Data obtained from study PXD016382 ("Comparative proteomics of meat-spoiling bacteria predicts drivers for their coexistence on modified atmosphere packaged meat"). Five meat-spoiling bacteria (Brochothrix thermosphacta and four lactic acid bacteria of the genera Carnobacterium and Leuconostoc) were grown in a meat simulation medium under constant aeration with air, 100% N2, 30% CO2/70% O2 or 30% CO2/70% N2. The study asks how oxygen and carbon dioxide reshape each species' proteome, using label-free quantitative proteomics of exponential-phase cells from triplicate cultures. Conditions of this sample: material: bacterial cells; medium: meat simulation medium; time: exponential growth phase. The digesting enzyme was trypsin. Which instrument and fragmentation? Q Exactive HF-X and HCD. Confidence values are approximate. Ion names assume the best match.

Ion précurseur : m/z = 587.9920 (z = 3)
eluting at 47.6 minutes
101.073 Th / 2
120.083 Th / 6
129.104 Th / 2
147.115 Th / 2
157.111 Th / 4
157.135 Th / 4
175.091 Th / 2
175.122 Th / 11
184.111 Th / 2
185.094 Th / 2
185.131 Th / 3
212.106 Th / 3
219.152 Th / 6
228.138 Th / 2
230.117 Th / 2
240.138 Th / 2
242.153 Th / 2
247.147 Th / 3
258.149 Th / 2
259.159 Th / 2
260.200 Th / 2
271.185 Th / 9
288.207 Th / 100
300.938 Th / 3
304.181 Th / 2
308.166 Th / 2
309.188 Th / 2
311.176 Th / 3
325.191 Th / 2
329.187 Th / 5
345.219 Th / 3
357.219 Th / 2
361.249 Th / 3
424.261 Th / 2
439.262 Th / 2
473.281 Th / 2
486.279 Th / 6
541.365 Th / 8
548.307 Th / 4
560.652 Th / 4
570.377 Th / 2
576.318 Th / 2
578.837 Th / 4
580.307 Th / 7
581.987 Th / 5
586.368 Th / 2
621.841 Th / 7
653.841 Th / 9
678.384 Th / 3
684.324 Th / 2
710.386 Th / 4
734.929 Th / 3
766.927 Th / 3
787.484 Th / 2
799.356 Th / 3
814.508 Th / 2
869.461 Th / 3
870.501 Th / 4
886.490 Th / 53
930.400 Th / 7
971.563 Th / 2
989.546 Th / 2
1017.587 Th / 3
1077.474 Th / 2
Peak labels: 175.12: y1, 541.37: y4, 271.19: y4++, 580.31: y10++, 653.84: y11++, 710.39: y12++, 766.93: y13++, 230.12: b2, 157.11: y1-H2O, 548.31: y10-CH4SO++, 621.84: y11-CH4SO++, 678.38: y12-CH4SO++, 734.93: y13-CH4SO++, 212.11: b2-H2O, 325.19: b3-H2O, 439.26: b4-NH3, 101.07: a1, 581.99: prec-H2O+++, 120.08: imm. F
Interpretation: QTLLFSATM(+15.99)PDPIRR
Match confidence: highly likely, 90%
Monoisotopic mass: 1760.9243 Da
Bond coverage: 6 of 14
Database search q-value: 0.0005
Protein's organism: Brochothrix thermosphacta
Observed mass: 1760.954 Da
Stretches of unproven order: Q1-T2, S6-D11, P12-R14